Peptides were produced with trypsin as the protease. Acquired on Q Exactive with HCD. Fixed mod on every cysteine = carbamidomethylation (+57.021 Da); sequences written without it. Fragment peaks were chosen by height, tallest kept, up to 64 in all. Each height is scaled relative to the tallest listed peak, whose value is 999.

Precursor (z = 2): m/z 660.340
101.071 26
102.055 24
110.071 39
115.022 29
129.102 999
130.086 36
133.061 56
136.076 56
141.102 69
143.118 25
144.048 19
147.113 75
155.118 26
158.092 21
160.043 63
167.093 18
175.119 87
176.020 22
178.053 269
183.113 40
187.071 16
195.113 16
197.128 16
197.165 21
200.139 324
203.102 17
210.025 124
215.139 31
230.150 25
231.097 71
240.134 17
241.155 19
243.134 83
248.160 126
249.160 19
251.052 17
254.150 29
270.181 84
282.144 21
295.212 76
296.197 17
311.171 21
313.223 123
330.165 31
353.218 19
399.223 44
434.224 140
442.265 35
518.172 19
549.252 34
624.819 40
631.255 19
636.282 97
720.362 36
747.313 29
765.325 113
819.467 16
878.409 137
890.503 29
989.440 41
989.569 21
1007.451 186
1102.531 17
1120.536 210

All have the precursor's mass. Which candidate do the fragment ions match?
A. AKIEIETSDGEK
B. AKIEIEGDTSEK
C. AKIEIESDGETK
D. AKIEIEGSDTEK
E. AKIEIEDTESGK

C, AKIEIESDGETK.

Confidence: 0.99
Peak identities: 129.102 (y1-H2O+) | 200.139 (b2+) | 1120.536 (y10+) | 1007.451 (y9+) | 434.224 (y4+) | 878.409 (y8+) | 248.160 (y2+) | 313.223 (b3+) | 765.325 (y7+) | 636.282 (y6+) | 243.134 (internal IE) | 295.212 (b3-H2O+) | 147.113 (y1+) | 231.097 (internal ET) | 989.440 (y9-H2O+) | 624.819 (y11++) | 183.113 (b2-NH3+) | 130.086 (y1-NH3+) | 442.265 (b4+) | 549.252 (y5+) | 330.165 (internal IES) | 215.139 (internal IE-CO) | 747.313 (y7-H2O+) | 230.150 (y2-H2O+) | 102.055 (E immonium) | 296.197 (b3-NH3+) | 203.102 (internal ET-CO) | 1102.531 (y10-H2O+) | 187.071 (internal GE)